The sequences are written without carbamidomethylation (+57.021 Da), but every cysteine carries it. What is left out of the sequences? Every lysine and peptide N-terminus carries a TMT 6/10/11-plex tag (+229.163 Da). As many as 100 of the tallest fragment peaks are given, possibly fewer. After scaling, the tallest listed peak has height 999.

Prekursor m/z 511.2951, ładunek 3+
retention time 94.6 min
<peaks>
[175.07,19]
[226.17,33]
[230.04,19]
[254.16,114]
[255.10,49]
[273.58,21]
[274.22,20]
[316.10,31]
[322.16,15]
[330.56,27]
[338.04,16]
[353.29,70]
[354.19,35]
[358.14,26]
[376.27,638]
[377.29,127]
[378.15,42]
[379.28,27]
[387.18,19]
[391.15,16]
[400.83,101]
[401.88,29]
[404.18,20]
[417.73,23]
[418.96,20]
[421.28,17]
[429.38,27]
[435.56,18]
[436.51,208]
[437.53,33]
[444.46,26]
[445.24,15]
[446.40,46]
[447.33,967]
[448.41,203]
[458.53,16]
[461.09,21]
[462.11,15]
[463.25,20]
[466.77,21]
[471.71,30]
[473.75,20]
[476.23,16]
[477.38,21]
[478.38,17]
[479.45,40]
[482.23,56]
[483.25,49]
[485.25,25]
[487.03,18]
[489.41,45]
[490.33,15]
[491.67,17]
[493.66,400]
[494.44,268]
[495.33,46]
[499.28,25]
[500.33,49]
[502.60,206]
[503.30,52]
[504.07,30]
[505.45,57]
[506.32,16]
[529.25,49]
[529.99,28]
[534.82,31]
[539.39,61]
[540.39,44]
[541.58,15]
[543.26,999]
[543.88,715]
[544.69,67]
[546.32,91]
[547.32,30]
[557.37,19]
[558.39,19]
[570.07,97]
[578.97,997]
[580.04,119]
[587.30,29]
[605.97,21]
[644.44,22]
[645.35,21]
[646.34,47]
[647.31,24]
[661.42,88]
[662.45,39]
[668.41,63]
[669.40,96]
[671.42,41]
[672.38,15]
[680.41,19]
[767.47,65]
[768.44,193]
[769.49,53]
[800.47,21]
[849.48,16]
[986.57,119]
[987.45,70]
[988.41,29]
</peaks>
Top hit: EALQEADVAK
Estimated confidence: 0.99
PTMs: only the fixed ones
Chemical formula: C61[13C]8H116N14[15N]2O22
Error: -1.6 ppm
Explained intensity: 57%
Bonds covered: 7 of 9
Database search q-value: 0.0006
Observed mass: 1530.863 Da
Annotated peaks:
y1	376.27
y1 13C	377.29
b5^2+	400.83
b6^2+	436.51
y2	447.33
y2 13C	448.41
b7^2+	493.66
b8^2+ or b3	543.26
y3	546.32
y3 13C	547.32
b9-18^2+	570.07
b9^2+	578.97
y9^2+	587.30
y4	661.42
y4 13C	662.45
b4	671.42
b4 13C	672.38
b5	800.47
b7	986.57
b7 13C	987.45

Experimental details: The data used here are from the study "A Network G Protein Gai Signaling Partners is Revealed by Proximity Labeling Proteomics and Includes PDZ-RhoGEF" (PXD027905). Species sampled: Homo sapiens. The enzyme used for digestion was trypsin. Acquired on Orbitrap Fusion with CID. Fragment tolerance: 0.5 m/z.